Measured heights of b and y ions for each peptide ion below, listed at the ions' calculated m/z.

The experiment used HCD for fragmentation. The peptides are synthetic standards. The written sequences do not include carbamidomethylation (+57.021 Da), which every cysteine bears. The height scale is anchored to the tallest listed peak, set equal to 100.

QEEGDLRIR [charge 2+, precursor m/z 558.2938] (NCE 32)
175.119=81 [y1]
258.108=16 [b2]
279.198=100 [y4^2]
288.203=25 [y2]
365.222=45 [y6^2]
429.743=49 [y7^2]
494.265=18 [y8^2]
557.388=57 [y4]
559.199=8 [b5]
729.437=13 [y6]
828.385=13 [b7]
858.479=14 [y7]
941.469=12 [b8]

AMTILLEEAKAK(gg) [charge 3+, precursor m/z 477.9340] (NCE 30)
203.085=52 [b2]
261.156=17 [y1]
304.133=30 [b3]
332.193=26 [y2]
395.209=2 [y6^2]
417.217=10 [b4]
451.751=13 [y7^2]
460.288=30 [y3]
508.293=9 [y8^2]
530.301=6 [b5]
531.325=52 [y4]
586.323=2 [b11^2]
615.359=6 [y10^2]
660.367=74 [y5]
789.410=100 [y6]
902.494=68 [y7]
1015.578=35 [y8]

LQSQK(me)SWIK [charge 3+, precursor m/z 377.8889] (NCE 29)
147.113=98 [y1]
242.150=16 [b2]
260.197=24 [y2]
329.182=1 [b3]
338.213=2 [y5^2]
402.242=8 [y6^2]
436.735=7 [b7^2]
445.758=100 [y7^2]
509.788=44 [y8^2]
533.308=12 [y4]
675.419=17 [y5]
686.383=5 [b6]
803.477=5 [y6]
872.462=15 [b7]
890.509=8 [y7]

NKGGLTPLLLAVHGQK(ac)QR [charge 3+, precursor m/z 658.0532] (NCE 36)
175.119=25 [y1]
398.215=37 [y6^2]
539.809=6 [y9^2]
596.352=6 [y10^2]
601.342=7 [y4]
657.898=36 [b13^2]
658.363=100 [y5]
701.420=32 [y12^2]
751.944=10 [y13^2]
781.457=9 [b8]
795.422=78 [y6]
894.490=52 [y7]
965.528=60 [y8]
1078.612=43 [y9]
1191.696=9 [y10]
1401.833=23 [y12]

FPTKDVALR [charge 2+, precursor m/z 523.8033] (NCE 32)
175.119=35 [y1]
245.128=12 [b2]
288.203=5 [y2]
351.219=6 [y6^2]
359.240=14 [y3]
401.743=11 [y7^2]
450.269=100 [y8^2]
458.309=18 [y4]
474.271=6 [b4]
573.336=48 [y5]
701.430=38 [y6]
802.478=68 [y7]
899.531=25 [y8]

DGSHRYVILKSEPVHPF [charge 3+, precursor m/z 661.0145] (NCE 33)
166.086=4 [y1]
263.139=100 [y2]
358.659=12 [b6^2]
400.198=9 [y3]
408.193=28 [b7^2]
464.735=18 [b8^2]
470.748=3 [y8^2]
521.277=6 [b9^2]
527.290=1 [y9^2]
553.248=4 [b5]
585.325=4 [b10^2]
596.319=14 [y5]
628.841=5 [b11^2]
693.362=7 [b12^2]
716.311=4 [b6]
725.362=3 [y6]
741.889=3 [b13^2]
791.423=13 [b14^2]
812.394=16 [y7]
815.379=19 [b7]
859.952=33 [b15^2]
928.464=24 [b8]
940.489=10 [y8]
1041.548=19 [b9]
1053.573=5 [y9]
1166.657=1 [y10]
1169.643=3 [b10]
1385.717=2 [b12]

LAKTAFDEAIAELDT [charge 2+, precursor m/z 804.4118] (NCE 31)
120.066=17 [y1]
185.128=17 [b2]
235.092=45 [y2]
313.223=7 [b3]
348.177=16 [y3]
374.205=1 [b7^2]
414.271=11 [b4]
438.727=10 [b8^2]
474.245=35 [b9^2]
477.219=5 [y4]
485.308=16 [b5]
530.787=24 [b10^2]
548.256=10 [y5]
566.306=15 [b11^2]
630.827=9 [b12^2]
632.377=18 [b6]
661.340=3 [y6]
747.404=14 [b7]
876.446=28 [b8]
947.483=100 [b9]
1060.567=52 [b10]
1131.604=27 [b11]
1260.647=45 [b12]
1373.731=5 [b13]

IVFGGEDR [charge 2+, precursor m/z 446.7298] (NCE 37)
175.119=38 [y1]
213.160=17 [b2]
290.146=22 [y2]
476.210=9 [y4]
533.231=46 [y5]
680.300=100 [y6]
779.368=16 [y7]

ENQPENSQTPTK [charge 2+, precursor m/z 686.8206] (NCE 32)
147.113=15 [y1]
244.093=19 [b2]
248.160=4 [y2]
345.213=38 [y3]
372.151=13 [b3]
446.261=15 [y4]
501.249=18 [y9^2]
574.320=7 [y5]
661.352=12 [y6]
775.394=18 [y7]
904.437=7 [y8]
1001.490=100 [y9]

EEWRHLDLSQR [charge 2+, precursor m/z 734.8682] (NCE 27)
175.119=13 [y1]
303.178=2 [y2]
390.210=2 [y3]
434.735=2 [y7^2]
483.725=2 [b7^2]
503.294=95 [y4]
512.786=2 [y8^2]
583.783=2 [b9^2]
601.273=10 [b4]
605.826=100 [y9^2]
618.321=6 [y5]
647.812=2 [b10^2]
670.347=21 [y10^2]
731.405=4 [y6]
738.332=2 [b5]
851.416=3 [b6]
868.464=19 [y7]
966.443=68 [b7]
1079.527=2 [b8]
1166.559=2 [b9]
1294.617=5 [b10]

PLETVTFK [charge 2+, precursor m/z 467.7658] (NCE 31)
147.113=25 [y1]
211.144=40 [b2]
294.181=34 [y2]
340.187=19 [b3]
395.229=45 [y3]
441.234=11 [b4]
494.297=14 [y4]
540.303=3 [b5]
595.345=32 [y5]
641.350=3 [b6]
724.388=100 [y6]
837.472=78 [y7]

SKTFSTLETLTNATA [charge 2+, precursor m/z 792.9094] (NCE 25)
191.103=92 [y2]
216.134=27 [b2]
262.140=15 [y3]
376.183=7 [y4]
464.250=17 [b4]
477.230=22 [y5]
551.282=16 [b5]
590.314=13 [y6]
652.330=18 [b6]
662.343=16 [b12^2]
691.362=25 [y7]
697.862=100 [b13^2]
748.386=81 [b14^2]
765.414=28 [b7]
820.405=14 [y8]
894.457=35 [b8]
995.504=33 [b9]
1108.589=42 [b10]
1209.636=26 [b11]
1323.679=17 [b12]
1394.716=28 [b13]

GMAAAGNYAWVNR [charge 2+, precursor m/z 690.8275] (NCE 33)
175.119=37 [y1]
189.069=42 [b2]
260.106=70 [b3]
289.162=22 [y2]
331.143=17 [b4]
388.230=22 [y3]
402.181=6 [b5]
459.202=6 [b6]
574.310=42 [y4]
645.347=52 [y5]
808.410=34 [y6]
922.453=26 [y7]
979.474=100 [y8]
1050.512=95 [y9]
1121.549=36 [y10]
1192.586=15 [y11]

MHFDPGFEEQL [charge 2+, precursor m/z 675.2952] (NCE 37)
132.102=19 [y1]
260.160=12 [y2]
269.107=100 [b2]
416.175=44 [b3]
481.197=3 [b8^2]
531.202=91 [b4]
628.255=2 [b5]
685.276=59 [b6]
819.388=2 [y7]
832.345=55 [b7]
961.387=39 [b8]
1090.430=13 [b9]
1218.488=3 [b10]